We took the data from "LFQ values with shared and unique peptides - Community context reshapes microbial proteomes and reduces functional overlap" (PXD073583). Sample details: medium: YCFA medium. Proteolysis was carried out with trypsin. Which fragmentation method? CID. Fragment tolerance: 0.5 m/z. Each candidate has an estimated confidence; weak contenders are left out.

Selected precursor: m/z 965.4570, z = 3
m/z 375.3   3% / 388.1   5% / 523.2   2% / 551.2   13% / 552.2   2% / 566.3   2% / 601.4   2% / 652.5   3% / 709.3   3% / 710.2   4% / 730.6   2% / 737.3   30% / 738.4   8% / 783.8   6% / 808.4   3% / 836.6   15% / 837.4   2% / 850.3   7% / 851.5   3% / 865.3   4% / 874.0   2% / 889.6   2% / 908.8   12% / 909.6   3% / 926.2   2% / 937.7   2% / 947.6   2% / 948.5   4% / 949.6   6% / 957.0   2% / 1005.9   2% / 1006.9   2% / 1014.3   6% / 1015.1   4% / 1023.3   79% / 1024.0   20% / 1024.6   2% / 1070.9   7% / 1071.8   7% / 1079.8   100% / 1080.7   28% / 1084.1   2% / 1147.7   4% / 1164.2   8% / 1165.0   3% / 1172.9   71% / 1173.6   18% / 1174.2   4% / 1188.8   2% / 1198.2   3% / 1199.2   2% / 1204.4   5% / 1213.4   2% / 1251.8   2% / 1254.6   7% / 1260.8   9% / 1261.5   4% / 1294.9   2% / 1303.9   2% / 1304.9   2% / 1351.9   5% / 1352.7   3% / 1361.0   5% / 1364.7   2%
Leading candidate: (pyro)-QFEYWLNDSYFDDTTKQELLSIR
Confidence: 99%
Modified residues: cyclisation to pyroglutamate on the N-terminus
Chemical formula: C133H188N30O43
Precursor error: +1.6 ppm
Explained intensity: 64%
From protein: Phosphoglucomutase (SAMN02745229_04039, A0A1M6G7G0)
Position in protein: 7-29
Measured neutral mass: 2893.349 Da
Stretches of unproven order: Q1-E3, N7-D8, S9-D12, D13-E18, S21-R23
Interpreted peaks: {"375.3": "y3 +SIR", "601.4": "y5 +LL", "652.5": "y11²⁺", "908.8": "y15²⁺", "1023.3": "y17²⁺ +ND", "1079.8": "y18²⁺ +L", "1172.9": "y19²⁺ +W", "836.6": "y20³⁺ +Y", "388.1": "b3 +(pyro)-QFE", "551.2": "b4 +Y", "737.3": "b5 +W", "850.3": "b6 +L", "1147.7": "b18²⁺", "1260.8": "b20²⁺ +LL", "709.3": "a5", "552.2": "b4 M+1", "738.4": "b5 M+1", "851.5": "b6 M+1"}